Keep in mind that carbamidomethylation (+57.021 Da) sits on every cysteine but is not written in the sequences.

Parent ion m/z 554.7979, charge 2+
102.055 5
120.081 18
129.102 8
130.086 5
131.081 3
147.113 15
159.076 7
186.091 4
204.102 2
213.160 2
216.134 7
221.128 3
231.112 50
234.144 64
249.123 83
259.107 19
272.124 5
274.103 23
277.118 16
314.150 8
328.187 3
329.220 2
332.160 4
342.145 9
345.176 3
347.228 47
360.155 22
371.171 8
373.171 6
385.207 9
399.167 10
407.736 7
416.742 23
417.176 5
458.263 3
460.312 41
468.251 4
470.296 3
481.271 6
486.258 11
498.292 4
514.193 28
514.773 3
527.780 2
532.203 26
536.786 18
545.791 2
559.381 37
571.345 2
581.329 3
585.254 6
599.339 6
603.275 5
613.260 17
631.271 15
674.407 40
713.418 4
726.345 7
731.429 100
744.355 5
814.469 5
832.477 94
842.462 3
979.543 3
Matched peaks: 147.113: y(1) +K; 234.144: y(2) +S; 347.228: y(3) +L; 460.312: y(4) +L; 559.381: y(5) +V; 674.407: y(6) +D; 731.429: y(7) +G; 832.477: y(8) +T; 416.742: y(8)++; 979.543: y(9) +F; 277.118: b(2) +EF; 129.102: y(1)-H2O; 130.086: y(1)-NH3; 216.134: y(2)-H2O; 329.220: y(3)-H2O; 713.418: y(7)-H2O; 814.469: y(8)-H2O; 407.736: y(8)-H2O++; 481.271: y(9)-H2O++; 259.107: b(2)-H2O; 360.155: b(3)-H2O; 417.176: b(4)-H2O; 532.203: b(5)-H2O; 631.271: b(6)-H2O; 744.355: b(7)-H2O; 102.055: a(1); 249.123: a(2); 545.791: p-H2O++; 131.081: int(TG-CO); 159.076: int(TG); 213.160: int(VL); 272.124: int(GDV); 274.103: int(TGD); 328.187: int(DVL); 373.171: int(TGDV); 385.207: int(GDVL); 120.081: imm(F)
Putative peptide: EFTGDVLLSK (near certain)
PTMs: none
Molecular formula: C50H81N11O17
Calculated mass: 1107.5812 Da
Mass error: +0.1 ppm
Explained intensity: 78%
Bond coverage: 9 of 9
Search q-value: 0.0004
Measured neutral mass: 1107.581 Da

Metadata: Recorded for this sample: run type: standard; material: synthetic tryptic peptide pool. The instrument was Orbitrap Fusion ETD, and the fragmentation method was HCD. Source: synthetic peptides.